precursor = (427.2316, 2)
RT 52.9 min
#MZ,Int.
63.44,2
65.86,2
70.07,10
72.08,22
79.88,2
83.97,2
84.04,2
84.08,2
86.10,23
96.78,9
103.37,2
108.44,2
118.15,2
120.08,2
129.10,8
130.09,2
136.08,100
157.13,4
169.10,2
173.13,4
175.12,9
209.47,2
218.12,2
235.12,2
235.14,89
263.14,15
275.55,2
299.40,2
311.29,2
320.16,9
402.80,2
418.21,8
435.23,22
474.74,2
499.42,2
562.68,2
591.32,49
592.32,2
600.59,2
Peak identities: y1 (175.12); y3 (435.23); y5 (591.32); b2 (263.14); b3 (320.16); y3-NH3 (418.21); a2 (235.14); imm(P) (70.07); imm(V) (72.08); imm(Y) (136.08)
Best candidate: YVGVPYR
Match probability: 85%
Close rivals: none of these - 15%
PTMs: none; Precursor mass error: -0.9 ppm; Share of listed intensity explained: 78%; Bond coverage: 4 of 6; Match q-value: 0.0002; Organism: Bacillus subtilis; Residues whose order the peaks leave open: Y1-V2, P5-Y6

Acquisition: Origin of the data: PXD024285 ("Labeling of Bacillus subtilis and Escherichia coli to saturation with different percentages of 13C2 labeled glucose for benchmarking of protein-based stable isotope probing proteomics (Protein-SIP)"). Species listed for the study: Escherichia coli and Bacillus subtilis subsp. subtilis 6051-HGW. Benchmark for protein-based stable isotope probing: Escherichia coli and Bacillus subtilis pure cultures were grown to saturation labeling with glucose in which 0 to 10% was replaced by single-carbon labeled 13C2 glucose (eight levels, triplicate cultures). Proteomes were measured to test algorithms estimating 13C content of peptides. Conditions of this sample: strain: ATCC 6051; material: cells; medium: Bacillus minimal medium with glucose; treatment: glucose-2-13C labeling; dose: 0% 13C2 glucose (natural abundance). Digestion was done with trypsin. MS/MS on Q Exactive Plus, fragmentation by HCD.